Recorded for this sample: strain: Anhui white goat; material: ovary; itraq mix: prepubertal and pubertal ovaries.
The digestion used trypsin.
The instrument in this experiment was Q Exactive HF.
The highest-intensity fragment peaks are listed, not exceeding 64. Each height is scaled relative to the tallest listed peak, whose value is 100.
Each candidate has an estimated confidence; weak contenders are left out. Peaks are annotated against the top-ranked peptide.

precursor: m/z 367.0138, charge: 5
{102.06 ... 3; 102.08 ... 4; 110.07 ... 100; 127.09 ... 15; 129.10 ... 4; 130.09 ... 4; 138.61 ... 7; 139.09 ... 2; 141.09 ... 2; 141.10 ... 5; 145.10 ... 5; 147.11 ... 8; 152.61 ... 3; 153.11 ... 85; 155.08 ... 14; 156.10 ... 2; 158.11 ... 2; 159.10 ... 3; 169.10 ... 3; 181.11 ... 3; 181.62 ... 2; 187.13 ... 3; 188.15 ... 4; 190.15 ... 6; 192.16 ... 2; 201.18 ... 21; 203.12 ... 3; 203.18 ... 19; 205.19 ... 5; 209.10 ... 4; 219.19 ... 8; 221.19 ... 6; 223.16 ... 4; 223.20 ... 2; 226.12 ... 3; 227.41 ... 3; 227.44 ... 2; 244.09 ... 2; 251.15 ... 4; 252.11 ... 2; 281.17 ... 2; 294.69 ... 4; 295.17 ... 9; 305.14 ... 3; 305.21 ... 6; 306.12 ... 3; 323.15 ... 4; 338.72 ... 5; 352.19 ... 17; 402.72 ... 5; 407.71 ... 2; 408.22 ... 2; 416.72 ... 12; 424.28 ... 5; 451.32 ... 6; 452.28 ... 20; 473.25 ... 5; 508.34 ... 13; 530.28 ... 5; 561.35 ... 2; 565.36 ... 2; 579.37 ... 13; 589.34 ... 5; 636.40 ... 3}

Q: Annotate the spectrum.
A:
451.32: y1
452.28: b1
589.34: b2
295.17: b2^2
352.19: b3^2
416.72: b4^2
473.25: b5^2
530.28: b6^2
407.71: b4-H2O^2
424.28: a1
561.35: a2
323.15: int NAH
102.06: imm E
110.07: imm H
408.22: b4-H2O^2 M+1

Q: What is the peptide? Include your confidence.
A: [+304.2054]-FHNELNAHIK[+304.2054], 0.99

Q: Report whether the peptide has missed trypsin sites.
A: Zero missed sites.